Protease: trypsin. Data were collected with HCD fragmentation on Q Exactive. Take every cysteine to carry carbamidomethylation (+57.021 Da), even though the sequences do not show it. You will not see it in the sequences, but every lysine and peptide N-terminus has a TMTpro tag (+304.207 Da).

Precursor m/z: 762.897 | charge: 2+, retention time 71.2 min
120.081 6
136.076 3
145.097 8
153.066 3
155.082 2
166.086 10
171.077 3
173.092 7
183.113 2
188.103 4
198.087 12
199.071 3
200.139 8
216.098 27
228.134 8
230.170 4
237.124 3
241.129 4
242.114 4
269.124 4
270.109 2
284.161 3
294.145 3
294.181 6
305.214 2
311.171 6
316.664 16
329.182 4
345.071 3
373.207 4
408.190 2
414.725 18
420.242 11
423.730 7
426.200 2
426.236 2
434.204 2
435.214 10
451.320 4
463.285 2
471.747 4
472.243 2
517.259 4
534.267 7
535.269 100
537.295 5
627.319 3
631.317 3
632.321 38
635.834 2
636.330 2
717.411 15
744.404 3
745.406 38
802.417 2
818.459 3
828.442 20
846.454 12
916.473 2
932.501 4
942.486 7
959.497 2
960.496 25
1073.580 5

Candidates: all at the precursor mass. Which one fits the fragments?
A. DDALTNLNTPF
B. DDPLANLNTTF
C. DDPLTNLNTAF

The answer is C. The number of matched b and y ions is 3 for A, 5 for B and 9 for C.

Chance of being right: 0.99
Annotation:
166.086 → y1
237.124 → y2
420.242 → b1
535.269 → b2
632.321 → b3
745.406 → b4
846.454 → b5
960.496 → b6
1073.580 → b7
434.204 → y4-18
517.259 → b2-18
828.442 → b5-18
942.486 → b6-18
717.411 → a4
818.459 → a5
932.501 → a6
145.097 → internal-TA-28
155.082 → internal-TA-18
173.092 → internal-TA
188.103 → internal-TN-28
198.087 → internal-TN-18
200.139 → internal-NL-28
216.098 → internal-TN
228.134 → internal-NL
311.171 → internal-LTN-18
329.182 → internal-LTN
426.236 → internal-PLTN
120.081 → F immonium
305.214 → cleaved tag